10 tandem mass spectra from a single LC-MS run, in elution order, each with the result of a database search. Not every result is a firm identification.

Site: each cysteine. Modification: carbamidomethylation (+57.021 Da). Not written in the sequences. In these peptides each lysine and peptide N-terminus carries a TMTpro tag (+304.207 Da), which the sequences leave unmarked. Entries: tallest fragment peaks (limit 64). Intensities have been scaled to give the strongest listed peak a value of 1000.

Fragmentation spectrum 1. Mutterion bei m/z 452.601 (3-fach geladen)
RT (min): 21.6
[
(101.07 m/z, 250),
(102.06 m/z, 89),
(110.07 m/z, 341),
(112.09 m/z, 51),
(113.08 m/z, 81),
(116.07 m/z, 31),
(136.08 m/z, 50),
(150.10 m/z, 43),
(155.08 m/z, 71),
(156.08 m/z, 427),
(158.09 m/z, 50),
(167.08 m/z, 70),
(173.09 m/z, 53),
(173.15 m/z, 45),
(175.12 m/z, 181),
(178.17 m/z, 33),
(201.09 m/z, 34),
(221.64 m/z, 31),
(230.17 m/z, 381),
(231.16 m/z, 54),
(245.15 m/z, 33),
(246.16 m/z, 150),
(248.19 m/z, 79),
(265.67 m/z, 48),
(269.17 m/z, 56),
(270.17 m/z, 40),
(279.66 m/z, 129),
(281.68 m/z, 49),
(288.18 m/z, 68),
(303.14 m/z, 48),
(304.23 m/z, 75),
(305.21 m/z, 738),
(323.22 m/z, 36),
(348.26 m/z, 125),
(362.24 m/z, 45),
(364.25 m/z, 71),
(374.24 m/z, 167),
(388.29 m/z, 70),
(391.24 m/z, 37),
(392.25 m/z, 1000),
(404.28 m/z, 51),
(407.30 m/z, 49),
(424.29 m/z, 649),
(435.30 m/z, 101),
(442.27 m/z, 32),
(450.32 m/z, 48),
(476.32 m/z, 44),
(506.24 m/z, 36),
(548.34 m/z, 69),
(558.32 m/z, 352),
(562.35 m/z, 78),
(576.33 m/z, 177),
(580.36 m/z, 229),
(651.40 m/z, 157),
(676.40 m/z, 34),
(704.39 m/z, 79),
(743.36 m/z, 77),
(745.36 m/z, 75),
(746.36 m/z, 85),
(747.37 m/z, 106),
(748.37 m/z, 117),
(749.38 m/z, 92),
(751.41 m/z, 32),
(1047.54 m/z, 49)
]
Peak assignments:
b1	392.25
cleaved tag	305.21
b3-H2O	558.32
Q immonium	101.07
y2	580.36
b3	576.33
y3	651.40
E immonium	102.06
b4	704.39
y2-H2O	562.35
a1	364.25
a3	548.34
y2-H2O^2	281.68
a4	676.40
Candidate sequences: {"SPSQAEK selected as M+1": "probable, 95%"}
Chemical formula: C46[13C]14H101N11[15N]4O19
Observed mass: 1354.781 Da (M+1 peak)
Order not fixed by the main ion series: P2-S3, E6-K7

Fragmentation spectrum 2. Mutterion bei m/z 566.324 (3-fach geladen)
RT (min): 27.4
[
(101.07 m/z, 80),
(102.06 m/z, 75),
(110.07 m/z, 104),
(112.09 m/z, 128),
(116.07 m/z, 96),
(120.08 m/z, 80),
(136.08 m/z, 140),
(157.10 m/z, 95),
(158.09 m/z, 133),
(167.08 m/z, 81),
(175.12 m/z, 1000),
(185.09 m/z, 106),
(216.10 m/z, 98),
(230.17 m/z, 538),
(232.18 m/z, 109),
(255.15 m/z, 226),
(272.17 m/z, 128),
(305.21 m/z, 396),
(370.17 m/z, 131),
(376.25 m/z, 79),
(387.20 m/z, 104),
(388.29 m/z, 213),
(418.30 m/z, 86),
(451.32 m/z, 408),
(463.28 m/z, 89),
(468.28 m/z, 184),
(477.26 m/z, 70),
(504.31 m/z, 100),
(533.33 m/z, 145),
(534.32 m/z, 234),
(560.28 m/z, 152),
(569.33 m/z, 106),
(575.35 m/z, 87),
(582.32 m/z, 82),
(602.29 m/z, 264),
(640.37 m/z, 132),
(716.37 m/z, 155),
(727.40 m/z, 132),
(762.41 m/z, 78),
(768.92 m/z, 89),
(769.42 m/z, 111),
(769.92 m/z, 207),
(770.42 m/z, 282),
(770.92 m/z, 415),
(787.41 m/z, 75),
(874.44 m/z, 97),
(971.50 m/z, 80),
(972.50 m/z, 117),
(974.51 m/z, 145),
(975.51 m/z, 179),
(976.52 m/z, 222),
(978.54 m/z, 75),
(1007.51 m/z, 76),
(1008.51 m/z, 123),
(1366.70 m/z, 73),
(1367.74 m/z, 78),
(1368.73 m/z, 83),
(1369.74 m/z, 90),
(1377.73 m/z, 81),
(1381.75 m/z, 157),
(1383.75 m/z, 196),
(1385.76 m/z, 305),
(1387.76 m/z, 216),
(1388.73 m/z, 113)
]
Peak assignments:
y1	175.12
cleaved tag	305.21
y6	602.29
b2	533.33
y1-NH3	158.09
y3-NH3	370.17
R-NH3 immonium	112.09
y3	387.20
b1	418.30
y8^2	582.32
E immonium	102.06
Candidate sequences: {"IDKEGASPDR selected as M+1": "confident, 99%"}
Chemical formula: C60[13C]14H124N16[15N]4O24
Observed mass: 1695.950 Da (M+1 peak)
Order not fixed by the main ion series: K3-E4, G5-S7, P8-D9

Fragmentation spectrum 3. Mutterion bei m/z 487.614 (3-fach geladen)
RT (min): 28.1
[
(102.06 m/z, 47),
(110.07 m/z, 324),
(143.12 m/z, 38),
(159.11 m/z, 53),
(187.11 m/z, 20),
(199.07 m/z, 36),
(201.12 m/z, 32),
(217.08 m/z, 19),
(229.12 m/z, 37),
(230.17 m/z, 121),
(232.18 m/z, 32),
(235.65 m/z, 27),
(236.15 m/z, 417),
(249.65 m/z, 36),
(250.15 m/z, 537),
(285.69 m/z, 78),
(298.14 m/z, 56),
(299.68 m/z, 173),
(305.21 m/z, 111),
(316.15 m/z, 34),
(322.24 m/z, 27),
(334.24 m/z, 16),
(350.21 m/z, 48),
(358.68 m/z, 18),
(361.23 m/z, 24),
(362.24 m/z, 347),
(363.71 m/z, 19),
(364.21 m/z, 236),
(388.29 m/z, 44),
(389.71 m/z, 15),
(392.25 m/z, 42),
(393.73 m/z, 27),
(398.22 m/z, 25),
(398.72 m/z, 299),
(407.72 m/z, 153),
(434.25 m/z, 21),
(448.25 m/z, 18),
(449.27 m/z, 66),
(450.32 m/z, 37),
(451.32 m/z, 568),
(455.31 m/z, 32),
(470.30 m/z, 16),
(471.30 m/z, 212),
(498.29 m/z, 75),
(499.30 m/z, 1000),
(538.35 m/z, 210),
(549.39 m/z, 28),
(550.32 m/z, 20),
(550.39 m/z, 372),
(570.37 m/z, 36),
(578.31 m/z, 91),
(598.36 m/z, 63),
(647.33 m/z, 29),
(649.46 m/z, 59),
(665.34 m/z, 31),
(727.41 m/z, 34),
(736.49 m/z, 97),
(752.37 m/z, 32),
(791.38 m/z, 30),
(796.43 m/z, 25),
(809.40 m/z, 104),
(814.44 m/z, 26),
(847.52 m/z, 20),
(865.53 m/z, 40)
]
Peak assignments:
y1	451.32
y2	538.35
cleaved tag	305.21
b6	809.40
b3	578.31
b2	449.27
E immonium	102.06
b1	392.25
b5	752.37
b4	665.34
b6-H2O	791.38
b4-H2O	647.33
a3	550.32
Candidate sequences: {"SGESSGLSK selected as M+1": "confident, 99%"}
Chemical formula: C49[13C]14H108N12[15N]4O22
Observed mass: 1459.820 Da (M+1 peak)
Order not fixed by the main ion series: none

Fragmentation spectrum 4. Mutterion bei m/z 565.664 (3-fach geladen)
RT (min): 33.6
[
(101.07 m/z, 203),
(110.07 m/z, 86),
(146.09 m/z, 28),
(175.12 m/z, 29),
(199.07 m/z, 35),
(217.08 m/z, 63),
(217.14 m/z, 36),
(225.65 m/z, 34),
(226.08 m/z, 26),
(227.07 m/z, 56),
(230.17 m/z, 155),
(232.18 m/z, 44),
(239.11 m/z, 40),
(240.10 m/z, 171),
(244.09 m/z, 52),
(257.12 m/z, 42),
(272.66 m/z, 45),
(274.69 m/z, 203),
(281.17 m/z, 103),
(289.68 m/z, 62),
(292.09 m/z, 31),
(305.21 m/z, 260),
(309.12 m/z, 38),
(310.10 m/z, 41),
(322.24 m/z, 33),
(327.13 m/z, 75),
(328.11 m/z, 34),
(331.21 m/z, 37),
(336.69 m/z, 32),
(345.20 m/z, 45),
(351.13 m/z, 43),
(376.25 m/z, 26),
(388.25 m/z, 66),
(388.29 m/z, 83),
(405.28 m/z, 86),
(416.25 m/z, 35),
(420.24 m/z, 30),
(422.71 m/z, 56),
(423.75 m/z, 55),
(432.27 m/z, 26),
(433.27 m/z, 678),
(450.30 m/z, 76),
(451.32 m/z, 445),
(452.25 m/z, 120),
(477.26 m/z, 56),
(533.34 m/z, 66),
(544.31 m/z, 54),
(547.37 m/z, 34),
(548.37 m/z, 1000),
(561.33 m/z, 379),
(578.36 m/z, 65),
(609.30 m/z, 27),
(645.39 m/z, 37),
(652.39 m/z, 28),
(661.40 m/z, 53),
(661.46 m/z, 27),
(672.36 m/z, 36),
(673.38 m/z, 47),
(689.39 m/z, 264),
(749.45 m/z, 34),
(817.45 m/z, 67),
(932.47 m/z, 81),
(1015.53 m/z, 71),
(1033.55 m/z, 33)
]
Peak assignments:
y2	548.37
b1	433.27
y1	451.32
b2	561.33
b3	689.39
cleaved tag	305.21
y2^2	274.69
Q immonium	101.07
a1	405.28
b5	932.47
b4	817.45
a2	533.34
int DT	217.08
b2-NH3	544.31
a3	661.40
int QD	244.09
int QQ	257.12
b3-NH3	672.36
int DT-H2O	199.07
y3	661.46
Candidate sequences: {"QQQQDTLPK selected as M+1": "confident, 99%"}
Chemical formula: C61[13C]14H126N16[15N]4O23
Observed mass: 1693.970 Da (M+1 peak)
Order not fixed by the main ion series: none

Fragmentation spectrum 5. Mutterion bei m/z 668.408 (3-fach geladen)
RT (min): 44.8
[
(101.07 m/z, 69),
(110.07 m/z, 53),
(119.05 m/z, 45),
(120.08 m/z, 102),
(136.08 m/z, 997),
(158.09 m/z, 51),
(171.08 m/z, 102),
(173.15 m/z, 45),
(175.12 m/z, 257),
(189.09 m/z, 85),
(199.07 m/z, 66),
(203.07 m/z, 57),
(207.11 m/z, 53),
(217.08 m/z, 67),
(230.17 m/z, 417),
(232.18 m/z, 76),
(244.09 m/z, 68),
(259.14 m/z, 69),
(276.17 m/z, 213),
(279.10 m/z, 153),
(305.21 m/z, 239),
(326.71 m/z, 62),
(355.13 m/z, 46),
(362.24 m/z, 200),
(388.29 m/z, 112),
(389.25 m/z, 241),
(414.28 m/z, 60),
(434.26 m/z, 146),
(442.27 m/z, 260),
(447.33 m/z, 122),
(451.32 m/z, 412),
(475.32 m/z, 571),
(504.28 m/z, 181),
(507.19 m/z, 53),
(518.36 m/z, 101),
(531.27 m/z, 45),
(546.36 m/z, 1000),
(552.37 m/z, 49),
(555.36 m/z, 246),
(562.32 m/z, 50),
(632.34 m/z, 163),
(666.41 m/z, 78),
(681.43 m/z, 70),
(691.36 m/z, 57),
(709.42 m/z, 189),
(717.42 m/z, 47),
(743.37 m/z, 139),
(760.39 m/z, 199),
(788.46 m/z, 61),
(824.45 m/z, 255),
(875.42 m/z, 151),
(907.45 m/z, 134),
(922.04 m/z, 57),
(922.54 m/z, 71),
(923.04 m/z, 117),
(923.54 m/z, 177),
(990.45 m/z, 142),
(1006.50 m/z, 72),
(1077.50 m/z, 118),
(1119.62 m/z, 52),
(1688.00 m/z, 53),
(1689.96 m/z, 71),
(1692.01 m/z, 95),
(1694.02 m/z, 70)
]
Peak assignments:
y1	451.32
cleaved tag	305.21
b1	434.26
b6	1006.50
Q immonium	101.07
b3	691.36
b2	562.32
Candidate sequences: {"EQETDVLKK selected as M+1": "probable, 85%", "something unlisted": "unlikely, 15%"}
Chemical formula: C70[13C]21H155N15[15N]6O27
Observed mass: 2002.202 Da (M+1 peak)
Order not fixed by the main ion series: T4-V6, L7-K8

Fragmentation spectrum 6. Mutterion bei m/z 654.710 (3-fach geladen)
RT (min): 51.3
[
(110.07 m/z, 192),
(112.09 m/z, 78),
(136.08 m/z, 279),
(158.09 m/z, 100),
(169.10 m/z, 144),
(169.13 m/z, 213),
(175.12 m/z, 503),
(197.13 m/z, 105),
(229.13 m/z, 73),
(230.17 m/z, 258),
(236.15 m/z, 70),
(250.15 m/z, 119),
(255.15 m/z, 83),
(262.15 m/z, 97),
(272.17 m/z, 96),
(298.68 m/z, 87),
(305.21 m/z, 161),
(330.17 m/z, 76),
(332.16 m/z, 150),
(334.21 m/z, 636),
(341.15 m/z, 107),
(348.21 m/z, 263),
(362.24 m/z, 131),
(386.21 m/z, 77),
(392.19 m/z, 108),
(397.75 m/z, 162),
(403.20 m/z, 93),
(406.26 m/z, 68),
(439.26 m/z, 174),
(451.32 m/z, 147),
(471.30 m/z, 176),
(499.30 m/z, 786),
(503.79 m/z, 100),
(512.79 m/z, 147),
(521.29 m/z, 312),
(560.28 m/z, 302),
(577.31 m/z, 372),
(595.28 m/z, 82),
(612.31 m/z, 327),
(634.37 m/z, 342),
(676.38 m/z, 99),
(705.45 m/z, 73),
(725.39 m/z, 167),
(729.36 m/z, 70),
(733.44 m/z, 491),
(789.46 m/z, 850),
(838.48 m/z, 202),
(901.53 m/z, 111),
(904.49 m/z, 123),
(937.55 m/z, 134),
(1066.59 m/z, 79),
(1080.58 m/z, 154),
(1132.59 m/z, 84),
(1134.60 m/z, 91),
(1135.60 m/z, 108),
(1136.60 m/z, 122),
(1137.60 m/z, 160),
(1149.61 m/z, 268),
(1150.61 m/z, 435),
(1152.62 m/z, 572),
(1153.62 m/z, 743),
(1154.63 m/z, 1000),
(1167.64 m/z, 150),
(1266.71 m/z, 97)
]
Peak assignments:
b2	499.30
y1	175.12
y10-NH3	1150.61
y5	612.31
b4^2	348.21
y7	838.48
H immonium	110.07
a2	471.30
b6-H2O^2	439.26
y6	725.39
b5^2	397.75
cleaved tag	305.21
y10	1167.64
b7^2	512.79
y8	937.55
b1	362.24
b2^2	250.15
int PEN	341.15
y1-NH3	158.09
b7-H2O^2	503.79
y11	1266.71
y2	272.17
b3^2	298.68
y2-NH3	255.15
y5-NH3	595.28
y9	1066.59
R-NH3 immonium	112.09
y3	386.21
int VTE	330.17
Candidate sequences: {"GHPVVTEVIIPENPR selected as M+1": "confident, 99%"}
Chemical formula: C82[13C]7H146N22[15N]2O25
Observed mass: 1961.108 Da (M+1 peak)
Order not fixed by the main ion series: P11-E12

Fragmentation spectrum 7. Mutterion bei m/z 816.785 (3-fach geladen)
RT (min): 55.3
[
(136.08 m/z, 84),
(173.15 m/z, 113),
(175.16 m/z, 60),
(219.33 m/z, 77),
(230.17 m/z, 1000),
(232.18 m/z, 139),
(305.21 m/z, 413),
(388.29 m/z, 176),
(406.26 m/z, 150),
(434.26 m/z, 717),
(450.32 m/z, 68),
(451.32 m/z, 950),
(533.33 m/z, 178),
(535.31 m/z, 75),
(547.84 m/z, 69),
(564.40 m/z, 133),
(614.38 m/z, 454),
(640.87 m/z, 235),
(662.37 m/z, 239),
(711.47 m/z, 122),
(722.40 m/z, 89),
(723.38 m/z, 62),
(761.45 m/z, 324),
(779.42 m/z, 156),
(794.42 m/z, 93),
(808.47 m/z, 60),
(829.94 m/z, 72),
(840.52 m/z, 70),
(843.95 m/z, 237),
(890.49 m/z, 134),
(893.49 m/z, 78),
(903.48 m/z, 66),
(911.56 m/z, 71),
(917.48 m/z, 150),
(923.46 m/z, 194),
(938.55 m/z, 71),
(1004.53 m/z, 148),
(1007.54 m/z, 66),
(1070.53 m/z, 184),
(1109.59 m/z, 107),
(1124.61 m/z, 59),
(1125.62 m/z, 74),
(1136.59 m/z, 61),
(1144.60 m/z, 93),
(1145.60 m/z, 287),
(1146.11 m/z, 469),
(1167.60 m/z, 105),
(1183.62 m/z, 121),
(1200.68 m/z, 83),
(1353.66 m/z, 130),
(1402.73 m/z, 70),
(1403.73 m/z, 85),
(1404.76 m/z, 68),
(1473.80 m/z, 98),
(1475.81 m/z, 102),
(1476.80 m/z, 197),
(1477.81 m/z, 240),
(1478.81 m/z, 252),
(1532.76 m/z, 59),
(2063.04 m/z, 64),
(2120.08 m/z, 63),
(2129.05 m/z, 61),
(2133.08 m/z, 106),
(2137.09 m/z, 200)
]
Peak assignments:
y1	451.32
b1	434.26
y2	614.38
cleaved tag	305.21
y3	761.45
b3	662.37
b9^2	843.95
b6^2	640.87
b2	533.33
b8^2	779.42
b10^2	917.48
a1	406.26
y5	1004.53
y4	890.49
y8	1353.66
y6	1167.60
b7^2	722.40
Y immonium	136.08
y9^2	893.49
b4^2	547.84
y11^2	1007.54
Candidate sequences: {"EVEKGEYNEFYK selected as M+1": "confident, 99%"}
Chemical formula: C94[13C]21H174N18[15N]6O33
Observed mass: 2447.333 Da (M+1 peak)
Order not fixed by the main ion series: G5-E6

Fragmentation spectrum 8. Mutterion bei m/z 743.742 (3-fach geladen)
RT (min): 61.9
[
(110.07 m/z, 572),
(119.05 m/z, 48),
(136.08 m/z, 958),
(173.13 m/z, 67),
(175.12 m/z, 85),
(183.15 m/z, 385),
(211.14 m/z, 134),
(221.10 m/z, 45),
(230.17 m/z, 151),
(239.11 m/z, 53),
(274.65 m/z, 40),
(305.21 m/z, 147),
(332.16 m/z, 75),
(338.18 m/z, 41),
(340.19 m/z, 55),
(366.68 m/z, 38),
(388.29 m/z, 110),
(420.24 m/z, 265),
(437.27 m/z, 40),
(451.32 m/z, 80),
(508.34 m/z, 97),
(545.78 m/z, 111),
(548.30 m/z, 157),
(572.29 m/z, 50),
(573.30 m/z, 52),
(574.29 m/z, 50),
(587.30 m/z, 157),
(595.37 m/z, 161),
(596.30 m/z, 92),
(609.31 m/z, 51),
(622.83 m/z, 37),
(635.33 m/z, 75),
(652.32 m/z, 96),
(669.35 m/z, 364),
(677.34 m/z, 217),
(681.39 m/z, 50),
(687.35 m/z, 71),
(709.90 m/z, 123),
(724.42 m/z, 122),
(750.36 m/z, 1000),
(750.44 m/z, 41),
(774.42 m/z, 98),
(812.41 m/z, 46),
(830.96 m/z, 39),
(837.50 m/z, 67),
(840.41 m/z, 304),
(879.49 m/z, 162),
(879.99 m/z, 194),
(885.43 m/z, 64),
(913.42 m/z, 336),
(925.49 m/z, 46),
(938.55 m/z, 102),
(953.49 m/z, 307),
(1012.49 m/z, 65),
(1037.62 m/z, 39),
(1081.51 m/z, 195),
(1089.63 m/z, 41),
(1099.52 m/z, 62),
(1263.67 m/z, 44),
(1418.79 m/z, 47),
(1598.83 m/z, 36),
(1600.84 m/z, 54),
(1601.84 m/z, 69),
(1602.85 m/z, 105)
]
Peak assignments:
Y immonium	136.08
H immonium	110.07
b6	953.49
b5	840.41
b1	420.24
b4	677.34
y3	595.37
b3	548.30
b8-H2O^2	587.30
cleaved tag	305.21
y4	724.42
b7^2	545.78
y6	938.55
y2	508.34
b8^2	596.30
y1	451.32
b10-H2O^2	687.35
y5	837.50
int HT	239.11
a5	812.41
a6	925.49
int HT-H2O	221.10
int HTV	338.18
y7	1037.62
Candidate sequences: {"DAGEYLHTVTLESGK selected as M+1": "confident, 99%"}
Chemical formula: C86[13C]14H160N20[15N]4O32
Observed mass: 2228.204 Da (M+1 peak)
Order not fixed by the main ion series: A2-G3

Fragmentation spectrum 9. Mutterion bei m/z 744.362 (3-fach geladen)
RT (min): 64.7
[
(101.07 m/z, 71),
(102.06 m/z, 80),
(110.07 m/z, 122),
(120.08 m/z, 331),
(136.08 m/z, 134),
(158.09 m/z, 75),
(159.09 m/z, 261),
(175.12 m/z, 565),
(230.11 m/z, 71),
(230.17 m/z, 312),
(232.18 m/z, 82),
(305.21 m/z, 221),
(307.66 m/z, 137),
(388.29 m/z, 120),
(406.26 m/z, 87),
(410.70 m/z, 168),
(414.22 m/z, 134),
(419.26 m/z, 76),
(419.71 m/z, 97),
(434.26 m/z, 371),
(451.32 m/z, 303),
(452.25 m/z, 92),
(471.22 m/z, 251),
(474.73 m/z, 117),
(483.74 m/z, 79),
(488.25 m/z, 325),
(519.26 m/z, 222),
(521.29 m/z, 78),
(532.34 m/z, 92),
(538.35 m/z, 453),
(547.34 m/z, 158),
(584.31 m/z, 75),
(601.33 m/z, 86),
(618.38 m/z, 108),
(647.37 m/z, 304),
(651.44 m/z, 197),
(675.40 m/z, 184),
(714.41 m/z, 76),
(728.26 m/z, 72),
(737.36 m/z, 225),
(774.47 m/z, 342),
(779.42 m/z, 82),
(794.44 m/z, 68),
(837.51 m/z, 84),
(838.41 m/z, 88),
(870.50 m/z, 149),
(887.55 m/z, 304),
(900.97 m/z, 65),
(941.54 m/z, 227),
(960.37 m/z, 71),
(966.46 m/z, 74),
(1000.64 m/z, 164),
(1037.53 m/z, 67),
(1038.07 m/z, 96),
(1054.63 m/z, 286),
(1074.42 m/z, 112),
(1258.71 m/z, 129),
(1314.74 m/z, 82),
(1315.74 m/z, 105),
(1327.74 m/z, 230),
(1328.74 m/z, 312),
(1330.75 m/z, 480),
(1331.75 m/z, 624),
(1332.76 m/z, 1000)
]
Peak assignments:
y1	175.12
F immonium	120.08
cleaved tag	305.21
b3^2	307.66
Y immonium	136.08
b5^2	414.22
H immonium	110.07
E immonium	102.06
y1-NH3	158.09
Candidate sequences: {"DHGVNFFDNAEVYANGR selected as M+2": "unlikely, 30%", "something unlisted": "likely, 70%"}
Observed mass: 2230.064 Da (M+2 peak)

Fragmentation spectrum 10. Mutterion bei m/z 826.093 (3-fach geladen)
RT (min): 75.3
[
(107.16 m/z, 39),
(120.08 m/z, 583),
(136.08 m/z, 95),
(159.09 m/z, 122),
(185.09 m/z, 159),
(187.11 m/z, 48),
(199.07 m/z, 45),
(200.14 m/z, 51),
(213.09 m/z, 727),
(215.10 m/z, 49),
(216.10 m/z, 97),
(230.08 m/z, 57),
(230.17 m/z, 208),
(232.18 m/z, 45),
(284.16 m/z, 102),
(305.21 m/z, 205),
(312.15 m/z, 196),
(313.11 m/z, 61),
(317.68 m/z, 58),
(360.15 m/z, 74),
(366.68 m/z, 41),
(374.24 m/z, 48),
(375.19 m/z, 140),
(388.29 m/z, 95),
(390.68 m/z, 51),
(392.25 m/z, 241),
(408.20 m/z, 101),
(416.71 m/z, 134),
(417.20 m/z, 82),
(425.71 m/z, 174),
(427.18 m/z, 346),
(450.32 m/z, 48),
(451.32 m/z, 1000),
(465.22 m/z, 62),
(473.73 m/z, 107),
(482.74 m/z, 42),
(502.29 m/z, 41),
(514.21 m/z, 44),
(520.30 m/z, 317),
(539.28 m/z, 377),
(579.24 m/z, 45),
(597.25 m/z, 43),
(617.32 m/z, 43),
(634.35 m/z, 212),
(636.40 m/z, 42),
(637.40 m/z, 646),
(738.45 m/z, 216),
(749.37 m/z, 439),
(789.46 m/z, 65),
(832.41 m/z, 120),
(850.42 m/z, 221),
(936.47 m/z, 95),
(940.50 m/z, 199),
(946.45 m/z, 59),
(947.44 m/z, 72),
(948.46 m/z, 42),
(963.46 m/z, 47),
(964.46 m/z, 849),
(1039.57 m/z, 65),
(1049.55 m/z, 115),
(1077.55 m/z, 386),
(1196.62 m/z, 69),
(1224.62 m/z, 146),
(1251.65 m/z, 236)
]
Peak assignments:
y1	451.32
b6	964.46
int PD	213.09
y2	637.40
F immonium	120.08
b4	749.37
b7	1077.55
int PDVD	427.18
b2	520.30
b1	392.25
y8	1251.65
b5	850.42
y3	738.45
b3	634.35
cleaved tag	305.21
y5	940.50
int PDV	312.15
int PD-CO	185.09
b8	1224.62
W immonium	159.09
b5-H2O	832.41
a7	1049.55
int TN	216.10
a6	936.47
int FPD	360.15
b6-NH3	947.44
a8	1196.62
y6	1039.57
b6-H2O	946.45
int ND	230.08
int DV	215.10
int DV-CO	187.11
int PDVDS	514.21
b3-NH3	617.32
b2-H2O	502.29
Candidate sequences: {"SQNDTNLFPDVDSTWK selected as M+1": "confident, 99%"}
Chemical formula: C97[13C]14H169N23[15N]4O36
Observed mass: 2475.257 Da (M+1 peak)
Order not fixed by the main ion series: P9-D10, D12-S13

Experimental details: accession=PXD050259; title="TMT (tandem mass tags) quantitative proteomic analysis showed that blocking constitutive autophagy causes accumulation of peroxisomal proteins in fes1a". Sample species: Arabidopsis thaliana. The sample: material: seedlings; medium: MS solid medium. The digest was prepared with trypsin. Fragmentation: HCD; instrument: Q Exactive HF.